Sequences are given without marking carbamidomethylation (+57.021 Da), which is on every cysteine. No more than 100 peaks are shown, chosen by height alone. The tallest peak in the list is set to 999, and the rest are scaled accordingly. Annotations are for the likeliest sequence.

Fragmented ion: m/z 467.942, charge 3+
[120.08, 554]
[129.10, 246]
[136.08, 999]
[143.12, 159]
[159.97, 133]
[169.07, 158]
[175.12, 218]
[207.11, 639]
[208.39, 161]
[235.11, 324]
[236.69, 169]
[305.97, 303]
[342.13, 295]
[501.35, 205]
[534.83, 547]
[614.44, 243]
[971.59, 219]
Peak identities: 175.12 is y1 +R, 501.35 is y4 +VVK, 614.44 is y5 +L, 971.59 is y8 +DEI, 534.83 is y9^2 +P, 235.11 is b2 +YA, 207.11 is a2, 342.13 is internal PDE, 136.08 is immonium Y
Leading candidate: YAVPDEILVVKR, 0.99
PTMs: none
Formula: C65H108N16O18
Calculated monoisotopic mass: 1400.8028 Da
Matched intensity: 66%
Taxon: Homo sapiens
Measured neutral mass: 1400.804 Da
Residues the ladder does not order: Y1-A2, D5-I7, V9-K11

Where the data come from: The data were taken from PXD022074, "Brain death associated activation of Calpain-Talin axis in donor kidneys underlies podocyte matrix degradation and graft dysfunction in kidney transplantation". Biological source: Homo sapiens. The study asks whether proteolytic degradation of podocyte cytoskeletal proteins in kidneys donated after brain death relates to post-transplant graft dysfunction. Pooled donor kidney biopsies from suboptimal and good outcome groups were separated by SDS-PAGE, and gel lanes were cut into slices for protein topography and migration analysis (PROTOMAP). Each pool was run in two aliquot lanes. The sample: run type: fraction series; material: kidney cortex biopsy, pooled; fraction: gel slice 11. The digestion used trypsin. Measured on Q Exactive HF.